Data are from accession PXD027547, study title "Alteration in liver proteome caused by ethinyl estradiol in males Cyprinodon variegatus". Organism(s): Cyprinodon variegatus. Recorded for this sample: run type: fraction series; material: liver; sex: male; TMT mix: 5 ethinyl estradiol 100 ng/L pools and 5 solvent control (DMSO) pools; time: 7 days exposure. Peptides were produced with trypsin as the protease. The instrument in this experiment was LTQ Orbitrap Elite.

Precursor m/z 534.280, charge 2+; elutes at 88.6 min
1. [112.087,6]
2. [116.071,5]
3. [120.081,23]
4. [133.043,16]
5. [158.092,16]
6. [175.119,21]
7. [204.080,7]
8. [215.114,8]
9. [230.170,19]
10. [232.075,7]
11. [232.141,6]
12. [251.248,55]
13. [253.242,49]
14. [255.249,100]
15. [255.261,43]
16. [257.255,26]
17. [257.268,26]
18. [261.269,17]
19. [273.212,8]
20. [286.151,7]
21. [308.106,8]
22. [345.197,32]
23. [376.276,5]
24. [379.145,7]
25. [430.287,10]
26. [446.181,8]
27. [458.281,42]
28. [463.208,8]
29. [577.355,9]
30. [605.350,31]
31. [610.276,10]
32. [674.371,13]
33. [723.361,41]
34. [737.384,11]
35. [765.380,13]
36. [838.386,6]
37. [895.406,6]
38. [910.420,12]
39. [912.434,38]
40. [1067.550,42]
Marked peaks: 175.119 = y1 | 232.141 = y2 | 463.208 = y4 | 610.276 = y5 | 723.361 = y6 | 345.197 = b1 | 458.281 = b2 | 605.350 = b3 | 765.380 = b4 | 158.092 = y1-NH3 | 215.114 = y2-NH3 | 286.151 = y3-NH3 | 446.181 = y4-NH3 | 430.287 = a2 | 577.355 = a3 | 737.384 = a4 | 1067.550 = parent | 379.145 = internal-FC[Carbamidomethyl]A | 112.087 = immonium R-NH3 | 120.081 = immonium F | 133.043 = immonium C(cam) | 230.170 = whole tag
Sequence: [TMT6plex]-DLFC[Carbamidomethyl]AGR
P(correct): 0.99
Molecular formula: C43[13C]4H75N12[15N]O13S | Calculated monoisotopic mass: 1066.5433 Da | Share of listed intensity explained: 47% | Bonds covered: 6 of 6 | Stretches of unproven order: none